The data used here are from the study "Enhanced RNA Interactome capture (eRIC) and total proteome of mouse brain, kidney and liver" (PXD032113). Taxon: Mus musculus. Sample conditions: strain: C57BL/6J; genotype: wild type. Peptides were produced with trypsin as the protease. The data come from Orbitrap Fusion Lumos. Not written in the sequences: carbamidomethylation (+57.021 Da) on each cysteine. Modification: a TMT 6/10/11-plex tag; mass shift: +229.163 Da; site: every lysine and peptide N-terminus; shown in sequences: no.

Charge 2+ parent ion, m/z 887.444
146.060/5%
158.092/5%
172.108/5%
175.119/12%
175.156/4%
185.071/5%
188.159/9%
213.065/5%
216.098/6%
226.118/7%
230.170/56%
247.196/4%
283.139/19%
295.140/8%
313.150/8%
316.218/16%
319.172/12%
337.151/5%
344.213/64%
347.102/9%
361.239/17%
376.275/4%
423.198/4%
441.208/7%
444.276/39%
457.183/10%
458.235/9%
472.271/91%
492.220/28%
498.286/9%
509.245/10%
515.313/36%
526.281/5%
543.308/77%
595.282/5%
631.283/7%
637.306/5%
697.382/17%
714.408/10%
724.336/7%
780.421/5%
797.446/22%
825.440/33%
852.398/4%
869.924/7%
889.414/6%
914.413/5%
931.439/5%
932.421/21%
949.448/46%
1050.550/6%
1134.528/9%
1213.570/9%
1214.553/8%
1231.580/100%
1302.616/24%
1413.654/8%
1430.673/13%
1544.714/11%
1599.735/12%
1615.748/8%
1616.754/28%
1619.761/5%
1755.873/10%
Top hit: NQAPGQPGASQW(+3.99)GSR (prob. 0.90)
Modified residues: oxidation to kynurenine on W12; Chemical formula: C71[13C]4H117N24[15N]O25; Explained intensity: 79%; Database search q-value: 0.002; Source protein: DAZ-associated protein 1 (Dazap1, Q9JII5); Position in protein: 195-209; Observed mass: 1772.873 Da
Peaks accounted for: y1-NH3 = 158.092, y1 = 175.119, int SQ = 216.098, int QP = 226.118, cleaved tag = 230.170, int PGQ = 283.139, int PGAS = 313.150, a1 = 316.218, y3 = 319.172, b1 = 344.213, int PGASQ = 441.208, a2 = 444.276, b2 = 472.271, y4-NH3 = 492.220, y4 = 509.245, a3 = 515.313, b3-NH3 = 526.281, b3 = 543.308, int PGASQW(+3.99) = 631.283, y5 = 637.306, b5 = 697.382, y6 = 724.336, a6 = 797.446, b6 = 825.440, y8 = 852.398, y9-H2O = 931.439, y9-NH3 = 932.421, y9 = 949.448, b9 = 1050.550, y11 = 1134.528, y12-H2O = 1213.570, y12-NH3 = 1214.553, y12 = 1231.580, y13 = 1302.616, y14-NH3 = 1413.654, y14 = 1430.673